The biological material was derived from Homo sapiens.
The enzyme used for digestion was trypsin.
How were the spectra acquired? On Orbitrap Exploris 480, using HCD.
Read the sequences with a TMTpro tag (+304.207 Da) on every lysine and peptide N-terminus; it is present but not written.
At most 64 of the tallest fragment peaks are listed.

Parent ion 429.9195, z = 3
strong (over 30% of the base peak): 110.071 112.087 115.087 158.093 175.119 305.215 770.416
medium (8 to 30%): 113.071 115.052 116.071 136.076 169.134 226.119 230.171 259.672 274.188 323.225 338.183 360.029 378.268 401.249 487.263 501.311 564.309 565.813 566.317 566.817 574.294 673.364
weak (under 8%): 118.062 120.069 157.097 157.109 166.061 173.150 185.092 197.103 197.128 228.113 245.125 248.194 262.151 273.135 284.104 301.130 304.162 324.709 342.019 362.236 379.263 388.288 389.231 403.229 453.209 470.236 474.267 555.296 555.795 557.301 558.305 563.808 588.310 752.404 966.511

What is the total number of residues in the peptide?
Residues: 9.

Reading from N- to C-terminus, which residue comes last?
Arginine (R)

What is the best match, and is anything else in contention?
GRPVSPQSR (99%)

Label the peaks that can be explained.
{"112.087": "immonium R-17", "157.109": "y1-18", "158.093": "y1-17", "175.119": "y1", "245.125": "y2-17", "259.672": "b2^2+", "262.151": "y2", "305.215": "cleaved tag", "362.236": "b1", "401.249": "b5^2+", "470.236": "y4-17", "487.263": "y4", "501.311": "b2-17", "574.294": "y5", "673.364": "y6", "752.404": "y7-18", "770.416": "y7"}

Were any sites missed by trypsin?
There are none.

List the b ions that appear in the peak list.
b1, b2 and b5.